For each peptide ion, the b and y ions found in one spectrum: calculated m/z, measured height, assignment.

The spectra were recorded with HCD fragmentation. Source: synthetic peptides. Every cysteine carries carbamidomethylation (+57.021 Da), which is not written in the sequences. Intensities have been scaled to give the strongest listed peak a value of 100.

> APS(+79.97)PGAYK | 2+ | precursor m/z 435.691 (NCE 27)
- 147.113 (10) y1
- 169.097 (11) b2
- 268.147 (3) y5++
- 310.176 (5) y2
- 336.096 (7) b3
- 381.213 (2) y3
- 400.173 (100) y7++
- 438.235 (4) y4
- 490.170 (2) b5
- 535.287 (26) y5
- 561.207 (2) b6
- 702.286 (8) y6
- 799.339 (5) y7

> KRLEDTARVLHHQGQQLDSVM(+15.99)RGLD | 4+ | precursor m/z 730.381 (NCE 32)
- 285.203 (3) b2
- 460.251 (5) y4
- 485.775 (5) b8++
- 486.276 (11) b12+++
- 527.330 (3) b4
- 528.962 (54) b13+++
- 535.309 (3) b9++
- 547.969 (30) b14+++
- 590.655 (51) b15+++
- 591.851 (8) b10++
- 607.287 (11) y5
- 633.342 (100) b16+++
- 642.357 (43) b5
- 660.381 (100) b11++
- 671.036 (24) b17+++
- 702.360 (3) y18+++
- 706.355 (11) y6
- 709.379 (43) b18+++
- 728.910 (84) b12++
- 731.851 (3) y13++
- 738.389 (19) b19+++
- 759.722 (19) y20+++
- 771.412 (5) b20+++
- 792.940 (14) b13++
- 793.387 (24) y7
- 800.381 (8) y14++
- 821.450 (11) b14++
- 885.480 (16) b15++
- 908.414 (30) y8
- 949.509 (5) b16++
- 1021.498 (14) y9
- 1149.557 (5) y10
- 1334.637 (5) y12

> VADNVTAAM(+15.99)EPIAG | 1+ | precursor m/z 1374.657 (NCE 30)
- 171.113 (6) b2
- 260.160 (8) y3
- 357.213 (100) y4
- 400.183 (49) b4
- 486.256 (16) y5
- 499.251 (36) b5
- 600.299 (21) b6
- 633.291 (9) y6
- 671.336 (45) b7
- 704.328 (11) y7
- 742.373 (50) b8
- 889.408 (37) b9
- 1018.451 (35) b10

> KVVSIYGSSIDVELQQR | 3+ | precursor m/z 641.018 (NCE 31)
- 175.119 (13) y1
- 228.171 (2) b2
- 303.178 (16) y2
- 327.239 (8) b3
- 345.713 (4) b6++
- 374.224 (2) b7++
- 386.719 (5) y6++
- 414.271 (3) b4
- 431.236 (33) y3
- 527.355 (25) b5
- 544.320 (56) y4
- 575.311 (7) b11++
- 673.363 (91) y5
- 690.419 (13) b6
- 747.440 (11) b7
- 754.391 (2) y13++
- 772.431 (39) y6
- 834.472 (12) b8
- 847.441 (3) y15++
- 887.458 (100) y7
- 921.504 (25) b9
- 1000.542 (12) y8
- 1034.588 (4) b10
- 1087.574 (4) y9
- 1149.615 (30) b11
- 1231.628 (2) y11
- 1248.683 (4) b12

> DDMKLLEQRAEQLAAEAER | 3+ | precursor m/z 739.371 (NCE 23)
- 175.119 (14) y1
- 231.061 (7) b2
- 362.102 (7) b3
- 375.199 (16) y3
- 490.197 (16) b4
- 504.241 (9) y4
- 565.287 (12) b9++
- 575.278 (30) y5
- 600.806 (7) b10++
- 603.281 (28) b5
- 622.323 (9) y11++
- 646.315 (26) y6
- 665.327 (26) b11++
- 686.352 (93) y12++
- 716.365 (23) b6
- 729.356 (30) b12++
- 750.874 (65) y13++
- 759.400 (12) y7
- 785.898 (35) b13++
- 807.416 (93) y14++
- 821.417 (26) b14++
- 845.407 (23) b7
- 856.935 (12) b15++
- 863.958 (100) y15++
- 921.457 (12) b16++
- 928.005 (21) y16++
- 1021.497 (12) b18++

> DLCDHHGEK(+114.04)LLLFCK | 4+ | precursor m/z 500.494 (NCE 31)
- 147.113 (14) y1
- 227.610 (2) y3++
- 229.118 (19) b2
- 284.152 (5) y4++
- 307.143 (59) y2
- 340.694 (2) y5++
- 389.149 (3) b3
- 389.650 (2) b6++
- 440.531 (3) b10+++
- 454.212 (89) y3
- 478.226 (4) b11+++
- 482.683 (3) b8++
- 518.305 (3) y7++
- 537.608 (2) y12+++
- 567.296 (100) y4
- 590.952 (29) y13+++
- 603.751 (17) b9++
- 611.337 (2) y9++
- 628.647 (3) y14+++
- 641.235 (2) b5
- 660.294 (24) b10++
- 679.866 (2) y10++
- 680.380 (42) y5
- 716.836 (13) b11++
- 748.396 (4) y11++
- 778.294 (1) b6
- 793.464 (10) y6
- 805.909 (2) y12++
- 964.358 (3) b8

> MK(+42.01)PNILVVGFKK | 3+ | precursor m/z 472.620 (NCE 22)
- 147.113 (2) y1
- 275.208 (1) y2
- 289.687 (10) y5++
- 302.153 (26) b2
- 313.670 (2) b5++
- 339.221 (8) y6++
- 370.212 (15) b6++
- 395.763 (5) y7++
- 419.746 (11) b7++
- 422.276 (2) y3
- 469.281 (2) b8++
- 479.298 (23) y4
- 497.791 (1) b9++
- 513.249 (8) b4
- 557.853 (100) y10++
- 578.366 (35) y5
- 626.333 (43) b5
- 642.906 (11) y11++
- 677.434 (37) y6
- 739.417 (22) b6
- 790.519 (6) y7
- 838.486 (8) b7
- 903.603 (1) y8

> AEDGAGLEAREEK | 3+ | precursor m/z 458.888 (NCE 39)
- 147.113 (25) y1
- 201.087 (40) b2
- 276.155 (12) y2
- 316.672 (2) y5++
- 381.193 (8) y6++
- 405.198 (2) y3
- 437.735 (11) y7++
- 466.246 (35) y8++
- 501.764 (12) y9++
- 530.275 (15) y10++
- 561.299 (14) y4
- 587.789 (5) y11++
- 632.336 (69) y5
- 761.379 (100) y6
- 874.463 (28) y7
- 931.484 (74) y8
- 1002.521 (12) y9
- 1059.543 (9) y10

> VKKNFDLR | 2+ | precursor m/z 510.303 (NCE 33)
- 175.119 (25) y1
- 228.171 (12) b2
- 288.203 (93) y2
- 356.266 (2) b3
- 396.722 (17) y6++
- 403.230 (4) y3
- 460.769 (36) y7++
- 470.309 (2) b4
- 550.298 (8) y4
- 664.341 (58) y5
- 732.404 (14) b6
- 792.436 (100) y6
- 920.531 (7) y7

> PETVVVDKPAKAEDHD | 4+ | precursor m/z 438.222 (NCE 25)
- 134.045 (18) y1
- 227.103 (24) b2
- 271.104 (11) y2
- 293.609 (16) y5++
- 294.803 (5) y8+++
- 328.150 (24) b3
- 337.502 (11) y9+++
- 357.656 (3) y6++
- 375.844 (8) y10+++
- 386.131 (11) y3
- 408.867 (21) y11+++
- 412.571 (5) b12+++
- 427.219 (82) b4
- 441.701 (95) y8++
- 441.889 (21) y12+++
- 474.912 (8) y13+++
- 493.928 (3) b14+++
- 505.749 (39) y9++
- 508.595 (24) y14+++
- 515.173 (13) y4
- 526.287 (55) b5
- 539.614 (16) b15+++
- 551.609 (16) y15+++
- 563.262 (97) y10++
- 582.835 (8) b11++
- 586.210 (29) y5
- 612.796 (100) y11++
- 625.356 (8) b6
- 662.331 (71) y12++
- 711.865 (13) y13++
- 714.305 (5) y6
- 740.383 (8) b7
- 762.389 (3) y14++
- 785.342 (5) y7
- 882.395 (32) y8